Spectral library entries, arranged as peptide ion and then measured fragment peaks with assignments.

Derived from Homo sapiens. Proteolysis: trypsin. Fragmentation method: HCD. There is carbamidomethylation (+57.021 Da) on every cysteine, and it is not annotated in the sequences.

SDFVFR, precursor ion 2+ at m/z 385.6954
#1 683.352 / 173 y5
#2 666.334 / 12
#3 665.340 / 24 y5-H2O
#4 568.324 / 999 y4
#5 551.297 / 50 y4-NH3
#6 530.330 / 90
#7 421.256 / 506 y3
#8 417.245 / 118
#9 404.232 / 26 y3-NH3
#10 403.197 / 36
#11 399.237 / 24
#12 350.135 / 44 b3
#13 347.173 / 12
#14 332.123 / 30 b3-H2O
#15 322.187 / 471 y2
#16 316.167 / 16
#17 305.161 / 195 y2-NH3
#18 304.129 / 49
#19 288.203 / 80
#20 287.150 / 13
#21 284.665 / 15 y4++
#22 263.103 / 19 int(DF)
#23 262.155 / 23
#24 247.144 / 76 int(FV)
#25 243.134 / 16
#26 235.108 / 64 int(DF-CO)
#27 219.149 / 168 int(FV-CO)
#28 215.139 / 40
#29 203.066 / 197 b2
#30 197.128 / 45
#31 190.098 / 77
#32 175.119 / 273 y1
#33 175.071 / 220 a2
#34 158.092 / 68 y1-NH3
#35 157.061 / 423
#36 131.082 / 77
#37 120.081 / 566 imm F
#38 116.071 / 20
#39 115.087 / 17
#40 115.050 / 156
Confidence in the match: 0.99

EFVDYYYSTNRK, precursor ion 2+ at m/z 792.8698
#1 1308.623 / 334 y10
#2 1229.524 / 491
#3 1211.598 / 137
#4 1209.550 / 748 y9
#5 1165.529 / 224
#6 1095.564 / 199
#7 1094.518 / 280 y8
#8 1066.467 / 379
#9 1009.470 / 120
#10 1002.465 / 167
#11 931.461 / 666 y7
#12 783.882 / 101
#13 768.400 / 676 y6
#14 655.327 / 95
#15 654.815 / 188 y10++
#16 605.344 / 273 y5
#17 548.273 / 82
#18 491.213 / 197 b4
#19 473.206 / 202 b4-H2O
#20 417.260 / 83 y3
#21 378.170 / 92
#22 376.188 / 116 b3
#23 358.178 / 155 b3-H2O
#24 357.215 / 141
#25 330.181 / 91
#26 317.219 / 92
#27 277.118 / 835 b2
#28 259.108 / 90 b2-H2O
#29 258.145 / 831
#30 249.124 / 999 a2
#31 231.113 / 138
#32 215.102 / 118 int(VD)
#33 204.134 / 166
#34 187.108 / 360 int(VD-CO)
#35 171.113 / 89
#36 159.113 / 247
#37 143.117 / 140
#38 136.076 / 346 imm Y
#39 129.102 / 162 y1-H2O
#40 120.081 / 175 imm F
Confidence in the match: 0.99

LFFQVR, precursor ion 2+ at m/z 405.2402
#1 696.386 / 416 y5
#2 679.359 / 16 y5-NH3
#3 549.318 / 999 y4
#4 532.292 / 41 y4-NH3
#5 515.264 / 19
#6 423.205 / 15 int(FFQ)
#7 402.248 / 120 y3
#8 385.221 / 33 y3-NH3
#9 375.204 / 14 int(FQV)
#10 367.211 / 14
#11 276.136 / 78 int(FQ)
#12 274.189 / 62 y2
#13 267.150 / 33
#14 261.162 / 61 b2
#15 259.109 / 14
#16 257.163 / 38 y2-NH3
#17 233.166 / 381 a2
#18 175.120 / 96 y1
#19 165.103 / 27
#20 158.094 / 27 y1-NH3
#21 120.082 / 513 imm F
Confidence in the match: 0.99

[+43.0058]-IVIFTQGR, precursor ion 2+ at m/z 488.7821
#1 999.804 / 32
#2 877.495 / 36
#3 820.467 / 447 y7
#4 749.436 / 133
#5 721.398 / 911 y6
#6 720.380 / 40
#7 682.392 / 28
#8 636.347 / 32
#9 608.315 / 999 y5
#10 591.287 / 32 y5-NH3
#11 590.303 / 68 y5-H2O
#12 560.064 / 30
#13 559.980 / 61
#14 559.896 / 96
#15 559.813 / 142
#16 559.739 / 211
#17 559.670 / 219
#18 559.600 / 122
#19 478.800 / 91
#20 461.246 / 339 y4
#21 426.160 / 27
#22 418.994 / 37
#23 411.647 / 28
#24 390.165 / 62
#25 369.249 / 79 b3
#26 360.196 / 73 y3
#27 341.218 / 142
#28 306.140 / 35
#29 287.176 / 29
#30 256.165 / 468 b2
#31 250.606 / 132
#32 233.128 / 38
#33 232.141 / 29 y2
#34 226.118 / 91
#35 213.160 / 41 int(VI)
#36 185.164 / 138 int(VI-CO)
#37 175.119 / 116 y1
#38 163.087 / 29
#39 157.097 / 555 b1
#40 147.113 / 109
Confidence in the match: 0.99

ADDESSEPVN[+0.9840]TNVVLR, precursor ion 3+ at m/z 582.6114
#1 1012.581 / 179 y9
#2 915.524 / 144 y8
#3 816.459 / 999 y7
#4 815.471 / 57
#5 799.436 / 73 y7-NH3
#6 734.245 / 148 b7
#7 728.405 / 58
#8 724.877 / 155
#9 716.236 / 111 b7-H2O
#10 701.433 / 246 y6
#11 698.227 / 58
#12 600.384 / 238 y5
#13 545.269 / 66
#14 506.795 / 204 y9++
#15 498.286 / 57
#16 496.992 / 129
#17 486.341 / 100 y4
#18 471.989 / 127
#19 431.142 / 61 b4
#20 387.272 / 207 y3
#21 332.109 / 58 int(DES)
#22 315.040 / 385
#23 302.098 / 93 b3
#24 297.030 / 68
#25 288.203 / 93 y2
#26 284.010 / 175
#27 274.014 / 59
#28 245.077 / 139 int(DE)
#29 217.082 / 88 int(ES)
#30 215.139 / 86
#31 199.071 / 77 int(ES-H2O)
#32 197.129 / 116 int(PV)
#33 187.108 / 64
#34 187.071 / 115 b2
#35 175.119 / 160 y1
#36 169.134 / 207 int(PV-CO)
#37 159.077 / 57 a2
#38 141.066 / 84
#39 129.103 / 72
#40 120.081 / 86
Confidence in the match: 0.99